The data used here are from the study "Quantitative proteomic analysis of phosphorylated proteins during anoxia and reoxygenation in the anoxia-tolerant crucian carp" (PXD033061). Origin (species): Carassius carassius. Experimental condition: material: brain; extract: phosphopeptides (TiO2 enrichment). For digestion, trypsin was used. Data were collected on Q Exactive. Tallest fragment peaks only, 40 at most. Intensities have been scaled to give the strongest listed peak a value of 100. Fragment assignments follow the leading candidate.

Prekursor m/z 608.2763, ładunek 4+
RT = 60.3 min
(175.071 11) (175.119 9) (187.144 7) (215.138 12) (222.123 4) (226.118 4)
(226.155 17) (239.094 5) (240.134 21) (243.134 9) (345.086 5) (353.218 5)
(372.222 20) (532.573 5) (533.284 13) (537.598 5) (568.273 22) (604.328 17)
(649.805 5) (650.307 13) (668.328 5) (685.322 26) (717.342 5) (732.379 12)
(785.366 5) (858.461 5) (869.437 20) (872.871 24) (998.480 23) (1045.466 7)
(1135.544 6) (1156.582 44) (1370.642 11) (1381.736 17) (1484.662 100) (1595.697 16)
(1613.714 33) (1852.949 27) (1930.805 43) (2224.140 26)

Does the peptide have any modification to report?
No, none to report.

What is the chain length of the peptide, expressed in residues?
Residue count: 20.

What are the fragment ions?
y1 +R 175.119, y4 +NML 533.284, y6 +QA 732.379, y7 +H 869.437, y8 +E 998.480, y9 +H 1135.544, y9^2 568.273, y10^2 +Y 649.805, y11^2 +A 685.322, y12 +D 1484.662, y13 +E 1613.714, y14^2 +M 872.871, y16 +GE 1930.805, y13-H2O 1595.697, b2-H2O 240.134, b3-H2O 353.218, b6-H2O 668.328, LE-CO internal 215.138, LE internal 243.134

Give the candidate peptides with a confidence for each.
{"EKLEGEMEDAYHEHQANMLR": "secure, 99%"}

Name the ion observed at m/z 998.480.
Identity of m/z 998.480: y8 - the last 8 residues (EHQANMLR), charge 1+.

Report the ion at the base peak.
m/z 1484.662 = y12; the last 12 residues (DAYHEHQANMLR), charge 1+.